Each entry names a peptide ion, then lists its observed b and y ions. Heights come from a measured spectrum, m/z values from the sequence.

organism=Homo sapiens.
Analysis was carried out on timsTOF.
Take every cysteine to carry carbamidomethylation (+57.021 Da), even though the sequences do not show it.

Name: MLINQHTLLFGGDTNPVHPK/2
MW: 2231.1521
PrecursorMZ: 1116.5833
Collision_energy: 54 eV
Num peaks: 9
381.224 66 y_3
577.346 29 y_5
600.317 67 b_5
792.436 46 y_7
838.424 58 b_7
951.508 66 b_8
1021.506 100 y_10
1064.592 50 b_9
1632.849 10 y_15

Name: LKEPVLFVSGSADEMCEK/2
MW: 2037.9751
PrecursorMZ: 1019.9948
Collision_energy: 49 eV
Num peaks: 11
371.229 95 b_3
436.186 63 y_3
567.350 100 b_5
680.434 63 b_6
696.269 56 y_5
882.333 38 y_7
926.571 86 b_8
1026.387 64 y_9
1113.419 48 y_10
1212.487 49 y_11
1359.556 52 y_12

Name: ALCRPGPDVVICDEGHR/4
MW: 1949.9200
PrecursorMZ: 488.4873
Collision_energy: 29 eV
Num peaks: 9
369.199 58 y_3
498.242 100 y_4
501.260 77 b_4
533.279 47 b_10^2
613.269 81 y_5
655.334 64 b_6
773.299 54 y_6
886.384 91 y_7
966.483 22 b_9